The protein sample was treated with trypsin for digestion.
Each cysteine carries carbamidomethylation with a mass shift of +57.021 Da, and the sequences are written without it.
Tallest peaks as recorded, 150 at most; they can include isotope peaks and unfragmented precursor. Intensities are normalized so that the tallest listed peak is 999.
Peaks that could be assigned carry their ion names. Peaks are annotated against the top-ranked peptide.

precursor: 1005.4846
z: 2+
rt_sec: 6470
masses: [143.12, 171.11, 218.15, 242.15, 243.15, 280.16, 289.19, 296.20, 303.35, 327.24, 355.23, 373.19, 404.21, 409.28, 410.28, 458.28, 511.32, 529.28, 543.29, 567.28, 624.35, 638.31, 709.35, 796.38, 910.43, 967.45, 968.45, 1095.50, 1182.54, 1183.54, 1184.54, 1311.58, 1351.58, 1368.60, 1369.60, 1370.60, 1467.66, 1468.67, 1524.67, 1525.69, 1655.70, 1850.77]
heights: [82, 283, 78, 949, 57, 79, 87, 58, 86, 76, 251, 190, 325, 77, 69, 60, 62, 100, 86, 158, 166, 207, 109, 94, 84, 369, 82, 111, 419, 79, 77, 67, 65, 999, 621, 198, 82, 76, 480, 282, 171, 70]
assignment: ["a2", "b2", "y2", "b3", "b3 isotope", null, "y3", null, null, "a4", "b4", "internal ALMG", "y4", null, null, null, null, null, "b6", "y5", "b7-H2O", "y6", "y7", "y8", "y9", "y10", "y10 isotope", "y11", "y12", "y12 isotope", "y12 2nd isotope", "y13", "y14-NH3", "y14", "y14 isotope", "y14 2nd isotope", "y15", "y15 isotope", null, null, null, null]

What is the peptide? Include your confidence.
{"GLALMGVGESQGNSAAYDAAK": "confident, 99%"}

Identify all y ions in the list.
y2, y3, y4, y5, y6, y7, y8, y9, y10, y11, y12, y13, y14 and y15.